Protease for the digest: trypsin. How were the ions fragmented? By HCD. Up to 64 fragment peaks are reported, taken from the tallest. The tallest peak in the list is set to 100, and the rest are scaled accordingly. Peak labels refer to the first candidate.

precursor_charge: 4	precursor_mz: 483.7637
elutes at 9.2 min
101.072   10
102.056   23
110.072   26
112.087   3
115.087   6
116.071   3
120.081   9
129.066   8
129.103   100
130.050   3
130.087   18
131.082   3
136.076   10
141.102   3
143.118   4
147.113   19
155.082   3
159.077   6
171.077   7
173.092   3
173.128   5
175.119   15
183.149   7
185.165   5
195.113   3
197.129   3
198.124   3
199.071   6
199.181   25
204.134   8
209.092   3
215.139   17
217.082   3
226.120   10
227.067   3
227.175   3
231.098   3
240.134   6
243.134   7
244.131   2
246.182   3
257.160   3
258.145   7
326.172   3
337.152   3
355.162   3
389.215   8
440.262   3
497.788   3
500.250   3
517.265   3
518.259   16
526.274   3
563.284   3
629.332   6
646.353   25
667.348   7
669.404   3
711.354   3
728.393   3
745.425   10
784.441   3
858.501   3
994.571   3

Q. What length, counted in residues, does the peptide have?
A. 17 residues in total.

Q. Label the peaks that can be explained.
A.
y1-H2O 129.103
a2 199.181
y5 646.353
imm(E) 102.056
y1 147.113
y1-NH3 130.087
y4 518.259
y6 745.425
imm(Q) 101.072
y3 389.215
y12++ 667.348
y2-NH3 258.145
y5-NH3 629.332
b2 227.175
y4-H2O 500.250
y3++ 195.113
y6-NH3 728.393
y2-H2O 257.160
y14+++ 526.274
y7 858.501

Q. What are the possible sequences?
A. ILEDKGTSTELVKENQK
How sure: 99%